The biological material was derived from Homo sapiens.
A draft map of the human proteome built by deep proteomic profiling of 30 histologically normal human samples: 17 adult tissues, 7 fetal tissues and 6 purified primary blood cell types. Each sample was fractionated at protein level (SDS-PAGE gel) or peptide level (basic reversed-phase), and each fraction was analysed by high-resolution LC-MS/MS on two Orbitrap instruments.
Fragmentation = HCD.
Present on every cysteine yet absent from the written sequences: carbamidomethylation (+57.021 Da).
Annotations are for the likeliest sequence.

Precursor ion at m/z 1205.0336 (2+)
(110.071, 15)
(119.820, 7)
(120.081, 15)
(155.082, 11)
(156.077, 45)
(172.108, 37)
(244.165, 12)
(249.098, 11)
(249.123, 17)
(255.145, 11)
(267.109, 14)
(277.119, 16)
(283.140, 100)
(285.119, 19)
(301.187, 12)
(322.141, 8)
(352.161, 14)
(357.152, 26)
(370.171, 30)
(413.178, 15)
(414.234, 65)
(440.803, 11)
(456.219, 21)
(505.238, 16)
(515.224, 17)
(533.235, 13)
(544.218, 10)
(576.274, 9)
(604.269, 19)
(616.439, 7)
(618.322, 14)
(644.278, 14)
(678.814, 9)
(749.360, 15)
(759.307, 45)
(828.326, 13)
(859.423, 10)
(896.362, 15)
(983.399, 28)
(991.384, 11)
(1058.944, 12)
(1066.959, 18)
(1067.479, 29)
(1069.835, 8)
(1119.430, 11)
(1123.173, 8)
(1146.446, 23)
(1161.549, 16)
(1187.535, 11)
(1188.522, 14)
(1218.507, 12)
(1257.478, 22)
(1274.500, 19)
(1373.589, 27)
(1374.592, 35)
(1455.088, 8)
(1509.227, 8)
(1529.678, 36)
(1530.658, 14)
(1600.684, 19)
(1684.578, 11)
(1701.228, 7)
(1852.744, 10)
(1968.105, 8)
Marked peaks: 156.08 (y1) | 285.12 (y2) | 413.18 (y3) | 544.22 (y4) | 759.31 (y6) | 896.36 (y7) | 983.40 (y8) | 1373.59 (y11) | 1529.68 (y13) | 277.12 (b2) | 267.11 (y2-H2O) | 249.12 (a2) | 283.14 (PGQ internal) | 322.14 (SYA internal) | 370.17 (PGQS internal) | 533.24 (PGQSY internal) | 604.27 (PGQSYA internal) | 110.07 (Imm-H) | 120.08 (Imm-F) | 1374.59 (y11 isotope)
Peptide: FEPGQSYAGVVQYSHSQMQEH
Match probability: 0.99
Formula: C105H149N29O35S
Matched intensity: 44%
Bond coverage: 10 of 20
Organism: Homo sapiens
Neutral mass: 2408.053 Da